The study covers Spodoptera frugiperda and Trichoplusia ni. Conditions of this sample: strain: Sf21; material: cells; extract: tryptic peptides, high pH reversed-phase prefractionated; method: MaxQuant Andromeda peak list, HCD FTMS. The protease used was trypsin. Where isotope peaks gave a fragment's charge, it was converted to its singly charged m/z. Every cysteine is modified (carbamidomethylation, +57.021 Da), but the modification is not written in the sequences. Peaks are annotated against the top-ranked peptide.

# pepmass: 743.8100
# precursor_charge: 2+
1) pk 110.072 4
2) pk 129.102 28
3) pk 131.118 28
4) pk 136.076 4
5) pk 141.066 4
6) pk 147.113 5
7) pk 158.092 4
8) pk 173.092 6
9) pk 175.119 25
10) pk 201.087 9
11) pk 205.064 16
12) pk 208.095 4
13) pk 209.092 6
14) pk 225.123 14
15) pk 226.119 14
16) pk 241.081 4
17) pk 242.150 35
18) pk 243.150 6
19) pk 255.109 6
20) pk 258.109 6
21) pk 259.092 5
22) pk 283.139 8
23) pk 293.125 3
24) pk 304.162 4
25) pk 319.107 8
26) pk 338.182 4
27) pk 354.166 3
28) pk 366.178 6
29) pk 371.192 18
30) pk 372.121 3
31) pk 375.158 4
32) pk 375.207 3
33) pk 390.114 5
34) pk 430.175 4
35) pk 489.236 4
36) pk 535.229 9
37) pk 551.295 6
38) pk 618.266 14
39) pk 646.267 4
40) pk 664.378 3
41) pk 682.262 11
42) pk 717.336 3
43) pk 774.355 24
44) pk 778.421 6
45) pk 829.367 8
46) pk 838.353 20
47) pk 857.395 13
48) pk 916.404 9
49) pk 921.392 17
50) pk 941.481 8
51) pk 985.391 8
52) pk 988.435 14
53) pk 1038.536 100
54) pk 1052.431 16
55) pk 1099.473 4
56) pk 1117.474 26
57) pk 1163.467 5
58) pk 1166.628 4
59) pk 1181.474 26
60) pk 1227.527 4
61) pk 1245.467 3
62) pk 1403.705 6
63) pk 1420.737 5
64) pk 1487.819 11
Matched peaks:
ion	m/z
y1 +R	175.12
y2 +E	304.16
y4 +CA	535.23
y5 +M(ox)	682.26
y7 +GV	838.35
y8 +M(ox)	985.39
y10 +EM	1245.47
b2 +LQ	242.15
b3 +E	371.19
y1-NH3	158.09
y5-CH4SO	618.27
y6-CH4SO	717.34
y7-CH4SO	774.36
y8-CH4SO	921.39
y9-CH4SO	1052.43
y10-CH4SO	1181.47
b2-NH3	225.12
b3-NH3	354.17
Matches:
1. LQEMM(ox)GVM(ox)CAER (confidence 0.98)
Modified residues: oxidation on M5 and oxidation on M8
Error: -2.0 ppm
Bond coverage: 8 of 11
Neutral mass: 1485.605 Da